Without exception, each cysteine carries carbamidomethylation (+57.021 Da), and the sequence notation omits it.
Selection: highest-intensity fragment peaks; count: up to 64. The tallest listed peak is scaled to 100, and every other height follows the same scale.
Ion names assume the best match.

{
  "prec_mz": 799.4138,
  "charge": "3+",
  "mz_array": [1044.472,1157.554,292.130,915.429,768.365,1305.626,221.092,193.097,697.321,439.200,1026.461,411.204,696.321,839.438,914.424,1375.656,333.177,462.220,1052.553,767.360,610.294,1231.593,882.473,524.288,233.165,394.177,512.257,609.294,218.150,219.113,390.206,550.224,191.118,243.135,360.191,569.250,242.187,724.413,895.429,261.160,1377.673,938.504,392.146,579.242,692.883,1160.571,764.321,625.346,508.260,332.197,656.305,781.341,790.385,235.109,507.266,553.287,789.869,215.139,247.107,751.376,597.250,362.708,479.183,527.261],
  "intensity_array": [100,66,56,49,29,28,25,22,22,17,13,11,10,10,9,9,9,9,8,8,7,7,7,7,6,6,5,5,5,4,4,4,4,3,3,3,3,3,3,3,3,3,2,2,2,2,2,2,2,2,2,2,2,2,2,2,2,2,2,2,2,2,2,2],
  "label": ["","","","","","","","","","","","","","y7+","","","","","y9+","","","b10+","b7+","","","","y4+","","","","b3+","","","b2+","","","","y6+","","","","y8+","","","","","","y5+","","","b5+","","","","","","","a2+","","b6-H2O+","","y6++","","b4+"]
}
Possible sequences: {"ELFHELIYEGINVDVIHAER": "90%"}
PTMs: none | Precursor error: +1.0 ppm | Cleavages seen: 12 of 19 | Species: Mus musculus | Measured neutral mass: 2395.220 Da

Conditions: The sample was taken from Mus musculus. Cleavage enzyme: trypsin. The peptides were measured on Orbitrap Fusion Lumos. Charge deconvolution was applied to those fragments whose charge was readable.